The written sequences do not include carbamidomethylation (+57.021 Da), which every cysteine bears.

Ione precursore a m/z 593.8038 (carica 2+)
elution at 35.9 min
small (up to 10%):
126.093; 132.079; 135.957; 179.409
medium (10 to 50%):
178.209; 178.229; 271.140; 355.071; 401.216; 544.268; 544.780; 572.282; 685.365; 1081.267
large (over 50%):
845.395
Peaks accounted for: 401.216 -> y3, 572.282 -> y5, 685.365 -> y6, 845.395 -> y7, 544.268 -> y8(2+)
Best candidate: VK(+114.04)CLGNPER
Estimated confidence: confident, 99%
Theoretical neutral mass: 1185.5924 Da; Error: +0.5 ppm; Intensity explained: 52%

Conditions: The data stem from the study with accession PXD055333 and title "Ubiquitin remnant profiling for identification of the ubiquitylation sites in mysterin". The specimen is from Homo sapiens. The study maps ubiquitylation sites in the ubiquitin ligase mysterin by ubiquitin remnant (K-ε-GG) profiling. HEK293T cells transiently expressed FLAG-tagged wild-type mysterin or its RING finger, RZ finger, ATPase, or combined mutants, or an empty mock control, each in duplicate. Sample details: strain: HEK293T; material: cells; genotype: mysterin RING finger mutant (H4014N) overexpression; extract: K-ε-GG ubiquitin remnant peptide enrichment. Digestion enzyme: trypsin. These are HCD spectra acquired on Orbitrap Fusion Lumos.